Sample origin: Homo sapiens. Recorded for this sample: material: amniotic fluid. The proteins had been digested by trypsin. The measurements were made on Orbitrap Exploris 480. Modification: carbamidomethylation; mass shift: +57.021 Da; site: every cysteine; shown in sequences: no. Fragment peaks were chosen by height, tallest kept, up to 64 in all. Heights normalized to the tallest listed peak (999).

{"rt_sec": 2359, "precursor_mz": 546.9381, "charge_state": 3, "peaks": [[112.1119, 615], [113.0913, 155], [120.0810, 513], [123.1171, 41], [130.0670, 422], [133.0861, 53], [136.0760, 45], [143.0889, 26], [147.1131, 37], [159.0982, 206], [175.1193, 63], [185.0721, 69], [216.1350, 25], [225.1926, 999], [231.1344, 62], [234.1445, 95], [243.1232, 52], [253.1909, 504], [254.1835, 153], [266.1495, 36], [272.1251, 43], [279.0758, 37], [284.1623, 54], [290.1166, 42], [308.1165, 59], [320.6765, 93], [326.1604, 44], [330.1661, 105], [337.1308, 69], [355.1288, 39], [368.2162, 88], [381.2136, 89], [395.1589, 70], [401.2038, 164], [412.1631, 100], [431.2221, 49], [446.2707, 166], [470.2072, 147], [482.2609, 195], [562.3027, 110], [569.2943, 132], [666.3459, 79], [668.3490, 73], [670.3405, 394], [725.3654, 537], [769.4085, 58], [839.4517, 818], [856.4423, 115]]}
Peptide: (+26.02)-LLDNWDSVTSTFSK
Conf.: high
Alternative assignments: none close
Error: -0.8 ppm | Explained intensity: 35% | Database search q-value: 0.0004 | Species: Homo sapiens | Order taken from the database: L1-L2, W5-D6, S10-T11
Fragment assignments:
a1	112.1119
immonium F	120.0810
y1	147.1131
y2-H2O	216.1350
y2	234.1445
b2	253.1909
b3	368.2162
y3	381.2136
b4	482.2609
y5	569.2943
y6	670.3405
y7	769.4085
y8	856.4423